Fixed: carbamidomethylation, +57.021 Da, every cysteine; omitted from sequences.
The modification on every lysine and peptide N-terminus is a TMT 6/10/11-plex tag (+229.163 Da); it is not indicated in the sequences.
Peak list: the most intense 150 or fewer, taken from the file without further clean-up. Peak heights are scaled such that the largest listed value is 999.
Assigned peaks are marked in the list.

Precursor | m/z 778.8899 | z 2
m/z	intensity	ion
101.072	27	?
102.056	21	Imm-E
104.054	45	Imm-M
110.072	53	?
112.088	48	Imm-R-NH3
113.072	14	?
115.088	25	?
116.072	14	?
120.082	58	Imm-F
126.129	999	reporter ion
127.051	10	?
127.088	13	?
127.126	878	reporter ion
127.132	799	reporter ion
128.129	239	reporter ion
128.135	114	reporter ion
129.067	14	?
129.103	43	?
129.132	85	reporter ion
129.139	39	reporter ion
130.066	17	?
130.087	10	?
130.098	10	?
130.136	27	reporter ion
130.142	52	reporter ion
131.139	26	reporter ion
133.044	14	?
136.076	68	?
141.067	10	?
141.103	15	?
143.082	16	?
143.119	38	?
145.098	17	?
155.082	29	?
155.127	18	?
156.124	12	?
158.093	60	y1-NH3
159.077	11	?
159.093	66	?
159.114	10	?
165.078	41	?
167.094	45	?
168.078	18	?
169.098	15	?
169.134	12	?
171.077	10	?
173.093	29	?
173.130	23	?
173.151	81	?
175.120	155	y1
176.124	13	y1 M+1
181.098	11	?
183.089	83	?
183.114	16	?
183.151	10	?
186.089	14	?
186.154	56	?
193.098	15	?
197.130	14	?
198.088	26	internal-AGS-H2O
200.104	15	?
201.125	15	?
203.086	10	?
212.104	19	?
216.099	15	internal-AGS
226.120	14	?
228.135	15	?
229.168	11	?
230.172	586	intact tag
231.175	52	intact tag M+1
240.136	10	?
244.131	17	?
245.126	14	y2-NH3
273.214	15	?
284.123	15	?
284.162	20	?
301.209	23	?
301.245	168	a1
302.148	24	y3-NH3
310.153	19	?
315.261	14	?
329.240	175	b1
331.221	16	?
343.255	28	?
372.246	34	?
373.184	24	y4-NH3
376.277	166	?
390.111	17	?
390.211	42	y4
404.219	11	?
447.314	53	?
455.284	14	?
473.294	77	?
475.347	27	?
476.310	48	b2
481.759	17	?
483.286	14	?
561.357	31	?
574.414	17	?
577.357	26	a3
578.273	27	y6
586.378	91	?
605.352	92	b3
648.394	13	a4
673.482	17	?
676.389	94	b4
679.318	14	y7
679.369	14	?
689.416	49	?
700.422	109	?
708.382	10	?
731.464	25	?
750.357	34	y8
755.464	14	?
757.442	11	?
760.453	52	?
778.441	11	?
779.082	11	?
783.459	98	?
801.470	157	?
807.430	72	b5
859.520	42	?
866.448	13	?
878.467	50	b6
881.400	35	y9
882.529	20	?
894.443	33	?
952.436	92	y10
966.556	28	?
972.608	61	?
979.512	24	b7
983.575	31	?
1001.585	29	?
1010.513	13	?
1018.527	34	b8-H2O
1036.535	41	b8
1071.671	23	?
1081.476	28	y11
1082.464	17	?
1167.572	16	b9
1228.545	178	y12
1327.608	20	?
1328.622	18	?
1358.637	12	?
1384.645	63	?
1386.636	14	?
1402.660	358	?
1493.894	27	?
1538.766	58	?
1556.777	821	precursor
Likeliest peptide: VFEAMATGMAGSR (confidence 99%)
PTMs: only the fixed ones; Calculated monoisotopic mass: 1555.7690 Da; Precursor error: -2.4 ppm; Matched intensity: 66%; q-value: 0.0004; Organism: Cupriavidus necator; Stretches of unproven order: A10-S12

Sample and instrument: Sample species: Cupriavidus necator H16. The sample: strain: H16; material: cells. Proteins were cut into peptides with trypsin. The instrument in this experiment was Q Exactive. Charge deconvolution was applied to those fragments whose charge was readable.